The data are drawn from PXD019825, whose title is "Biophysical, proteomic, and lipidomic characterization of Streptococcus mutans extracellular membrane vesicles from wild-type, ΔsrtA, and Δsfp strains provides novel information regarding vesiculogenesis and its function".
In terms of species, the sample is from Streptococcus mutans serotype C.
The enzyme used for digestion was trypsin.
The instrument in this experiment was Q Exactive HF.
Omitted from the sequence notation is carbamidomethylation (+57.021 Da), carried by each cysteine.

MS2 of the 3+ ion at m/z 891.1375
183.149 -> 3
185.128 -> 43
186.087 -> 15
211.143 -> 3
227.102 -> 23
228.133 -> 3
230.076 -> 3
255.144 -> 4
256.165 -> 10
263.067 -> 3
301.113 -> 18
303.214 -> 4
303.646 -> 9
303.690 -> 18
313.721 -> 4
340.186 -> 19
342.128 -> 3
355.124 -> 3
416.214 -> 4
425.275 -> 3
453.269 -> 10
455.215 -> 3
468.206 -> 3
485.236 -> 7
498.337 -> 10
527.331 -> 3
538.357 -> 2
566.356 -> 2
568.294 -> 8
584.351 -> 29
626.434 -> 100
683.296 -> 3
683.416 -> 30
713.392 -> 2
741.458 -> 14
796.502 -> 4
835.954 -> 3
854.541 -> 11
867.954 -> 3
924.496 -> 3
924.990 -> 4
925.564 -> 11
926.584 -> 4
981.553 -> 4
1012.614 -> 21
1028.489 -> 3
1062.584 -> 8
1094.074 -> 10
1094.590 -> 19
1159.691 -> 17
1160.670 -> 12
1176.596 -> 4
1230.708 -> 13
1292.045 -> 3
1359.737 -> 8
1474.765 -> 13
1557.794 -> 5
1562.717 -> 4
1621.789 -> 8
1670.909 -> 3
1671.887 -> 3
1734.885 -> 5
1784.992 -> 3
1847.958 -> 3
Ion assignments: 303.214 = y2 +RK, 626.434 = y5 +PLI, 313.721 = y5++, 741.458 = y6 +D, 854.541 = y7 +L, 925.564 = y8 +A, 1012.614 = y9 +S, 1159.691 = y10 +F, 1230.708 = y11 +A, 1359.737 = y12 +E, 1474.765 = y13 +D, 1621.789 = y14 +M(ox), 1734.885 = y15 +L, 867.954 = y15++, 1847.958 = y16 +L, 924.496 = y16++, 1094.074 = y19++ +PEI, 185.128 = b2 +AL, 256.165 = b3 +A, 485.236 = b5 +ND, 1670.909 = y15-CH4SO, 835.954 = y15-CH4SO++, 468.206 = b5-NH3, 183.149 = internal PL-CO, 186.087 = internal AN, 211.143 = internal PL, 227.102 = internal PE, 230.076 = internal ND, 263.067 = internal M(ox)D, 301.113 = internal AND, 340.186 = internal PEI, 342.128 = internal DPE, 453.269 = internal PEIL, 455.215 = internal DPEI, 566.356 = internal PEILL, 713.392 = internal PEILLM(ox), 924.990 = y16++ M+1
Suggested sequence: ALANDPEILLM(ox)DEAFSALDPLIRK 0.99
Modifications: oxidation on M11
Chemical formula: C119H195N29O38S
Precursor mass error: -1.2 ppm
Explained intensity: 68%
Bond coverage: 16 of 23
From protein: Quaternary amine transport ATP-binding protein (IGS65_002935, A0AAX1K3U8)
Taxon: Streptococcus mutans